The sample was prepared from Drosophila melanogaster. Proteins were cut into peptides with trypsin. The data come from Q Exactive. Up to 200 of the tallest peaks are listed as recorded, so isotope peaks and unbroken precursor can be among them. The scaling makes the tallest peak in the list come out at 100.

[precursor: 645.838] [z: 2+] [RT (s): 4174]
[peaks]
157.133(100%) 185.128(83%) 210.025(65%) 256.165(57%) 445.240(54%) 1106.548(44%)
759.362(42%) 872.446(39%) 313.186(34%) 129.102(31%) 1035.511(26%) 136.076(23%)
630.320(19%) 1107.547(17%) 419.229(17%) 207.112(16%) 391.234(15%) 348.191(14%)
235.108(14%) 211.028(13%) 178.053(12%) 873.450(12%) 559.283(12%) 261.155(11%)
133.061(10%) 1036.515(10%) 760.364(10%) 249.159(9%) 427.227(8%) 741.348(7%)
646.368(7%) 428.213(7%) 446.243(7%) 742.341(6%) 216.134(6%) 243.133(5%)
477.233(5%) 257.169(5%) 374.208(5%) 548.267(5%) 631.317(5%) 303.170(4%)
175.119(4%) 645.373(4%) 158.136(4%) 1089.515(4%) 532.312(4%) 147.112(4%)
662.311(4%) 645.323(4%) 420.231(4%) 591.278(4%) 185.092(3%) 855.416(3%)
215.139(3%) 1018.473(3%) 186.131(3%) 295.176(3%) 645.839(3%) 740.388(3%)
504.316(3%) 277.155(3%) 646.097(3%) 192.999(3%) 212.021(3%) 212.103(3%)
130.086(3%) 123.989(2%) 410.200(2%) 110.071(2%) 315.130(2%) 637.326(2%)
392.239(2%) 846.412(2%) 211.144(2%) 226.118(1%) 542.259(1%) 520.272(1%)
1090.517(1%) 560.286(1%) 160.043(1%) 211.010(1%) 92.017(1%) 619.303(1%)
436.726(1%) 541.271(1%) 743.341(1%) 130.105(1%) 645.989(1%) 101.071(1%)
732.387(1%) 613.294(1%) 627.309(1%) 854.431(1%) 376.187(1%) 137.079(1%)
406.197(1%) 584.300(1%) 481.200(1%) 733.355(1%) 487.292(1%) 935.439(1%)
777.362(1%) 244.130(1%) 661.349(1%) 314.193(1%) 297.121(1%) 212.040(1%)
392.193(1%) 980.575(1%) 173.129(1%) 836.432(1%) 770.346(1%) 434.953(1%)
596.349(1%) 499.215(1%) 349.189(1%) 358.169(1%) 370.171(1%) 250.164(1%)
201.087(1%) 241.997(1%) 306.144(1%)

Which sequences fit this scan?
AIAYIEANPSKN [very strong, 99%]

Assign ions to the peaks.
ion	m/z
y1	133.061
immonium Y	136.076
immonium Y+i	137.079
a2	157.133
a2+i	158.136
int PS	185.092
b2	185.128
b2+i	186.131
int EA	201.087
int AY-CO	207.112
int NP	212.103
int IE-CO	215.139
int SK	216.134
int AY	235.108
int IE	243.133
y2-NH3	244.130
int YI-CO	249.159
int YI-CO+i	250.164
b3	256.165
b3+i	257.169
y2	261.155
int YI	277.155
int PSK-H2O	295.176
int EAN-H2O	297.121
int PSK	313.186
int PSK+i	314.193
int EAN	315.130
y3	348.191
int ANPS	370.171
a4	391.234
a4+i	392.239
int YIE	406.197
b4	419.229
b4+i	420.231
y4-H2O	427.227
y4-NH3	428.213
y8(2+)	436.726
y4	445.240
y4+i	446.243
int AYIE	477.233
a5	504.316
b5	532.312
y5-H2O	541.271
y5-NH3	542.259
y5	559.283
y5+i	560.286
y6-NH3	613.294
y6	630.320
parent-NH3(2+)	637.326
parent(2+)	645.839
b6	661.349
b7	732.387
y7-H2O	741.348
y7-NH3	742.341
y7-NH3+i	743.341
y7	759.362
y7+i	760.364
y8-H2O	854.431
y8-NH3	855.416
y8	872.446
y8+i	873.450
y9-NH3	1018.473
y9	1035.511
y9+i	1036.515
y10-NH3	1089.515
y10-NH3+i	1090.517
y10	1106.548
y10+i	1107.547

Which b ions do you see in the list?
b2, b3, b4, b5, b6 and b7.